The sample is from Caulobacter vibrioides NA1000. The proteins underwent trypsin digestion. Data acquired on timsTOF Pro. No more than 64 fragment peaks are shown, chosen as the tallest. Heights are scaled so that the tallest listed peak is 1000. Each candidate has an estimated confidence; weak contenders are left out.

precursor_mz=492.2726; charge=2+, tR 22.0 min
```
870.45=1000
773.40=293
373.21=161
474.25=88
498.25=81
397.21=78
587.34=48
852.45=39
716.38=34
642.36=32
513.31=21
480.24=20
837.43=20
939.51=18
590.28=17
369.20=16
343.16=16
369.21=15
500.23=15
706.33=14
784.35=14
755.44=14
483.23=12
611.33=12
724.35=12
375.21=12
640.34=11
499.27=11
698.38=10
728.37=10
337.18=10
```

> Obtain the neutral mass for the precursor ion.
It is 982.531 Da, since (m/z − 1.00728) × 2 gives that value.

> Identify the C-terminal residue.
Lysine [K].

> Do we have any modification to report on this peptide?
None.

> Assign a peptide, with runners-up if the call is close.
IPGEITPEK (prob. 0.99)

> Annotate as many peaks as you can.
369.21 a4; 373.21 y3; 397.21 b4; 474.25 y4; 498.25 int PGEIT; 587.34 y5; 611.33 b6; 716.38 y6; 773.40 y7; 837.43 b8; 852.45 y8-H2O; 870.45 y8

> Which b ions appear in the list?
b4, b6 and b8.

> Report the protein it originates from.
GMP synthase [glutamine-hydrolyzing] (guaA, B8GVI7), residues 407 to 415.